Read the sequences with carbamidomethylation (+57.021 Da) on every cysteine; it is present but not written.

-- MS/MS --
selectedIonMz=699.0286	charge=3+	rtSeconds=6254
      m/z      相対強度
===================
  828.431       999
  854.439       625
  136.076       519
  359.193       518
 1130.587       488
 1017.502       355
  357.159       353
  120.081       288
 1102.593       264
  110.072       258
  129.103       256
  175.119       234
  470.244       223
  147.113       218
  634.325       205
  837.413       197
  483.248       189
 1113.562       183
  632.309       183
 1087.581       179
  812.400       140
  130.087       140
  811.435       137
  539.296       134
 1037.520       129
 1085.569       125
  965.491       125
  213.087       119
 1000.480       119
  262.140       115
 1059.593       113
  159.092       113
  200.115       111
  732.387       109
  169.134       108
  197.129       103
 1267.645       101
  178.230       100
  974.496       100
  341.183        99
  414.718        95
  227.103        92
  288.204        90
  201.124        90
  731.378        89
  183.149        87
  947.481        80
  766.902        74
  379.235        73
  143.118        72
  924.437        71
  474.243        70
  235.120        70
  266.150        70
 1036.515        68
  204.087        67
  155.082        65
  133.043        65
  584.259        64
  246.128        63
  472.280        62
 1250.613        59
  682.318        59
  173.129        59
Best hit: (carb)-RPIELSDYIHPVCLPDK (prob. 0.60)
Marked peaks: imm H (110.072), y_1-H2O+ (129.103), y_1-NH3+ (130.087), imm C(cam) (133.043), imm Y (136.076), y_1+ (147.113), internal PV-CO (169.134), internal LS-CO (173.129), internal PV (197.129), b_1+ (200.115), internal LS (201.124), internal PD (213.087), internal HP (235.120), y_2+ (262.140), y_3-H2O+ (341.183), internal PVC (357.159), y_3+ (359.193), y_7++ (414.718), internal PVCL (470.244), y_4+ (472.280), y_8-H2O++ (474.243), y_8++ (483.248), b_4+ (539.296), y_5+ (632.309), b_10++ (634.325), y_6+ (731.378), b_12++ (732.387), b_13++ (812.400), y_7+ (828.431), b_7-NH3+ (837.413), b_7+ (854.439), y_8-H2O+ (947.481), y_8+ (965.491), b_8-NH3+ (1000.480), b_8+ (1017.502), a_9+ (1102.593), b_9-NH3+ (1113.562), b_9+ (1130.587), b_10-NH3+ (1250.613), b_10+ (1267.645)

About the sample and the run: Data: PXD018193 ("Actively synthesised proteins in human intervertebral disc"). The sample is from Homo sapiens. Conditions of this sample: material: nucleus pulposus; treatment: ex vivo explant culture with heavy arginine and lysine in hypoxia (1% oxygen); time: 7 days; medium: arginine- and lysine-free alpha-MEM with 10% dialysed FBS, Arg6 and Lys4. Proteins were cut into peptides with trypsin. MS2 spectra: HCD, acquired on Orbitrap Fusion Lumos.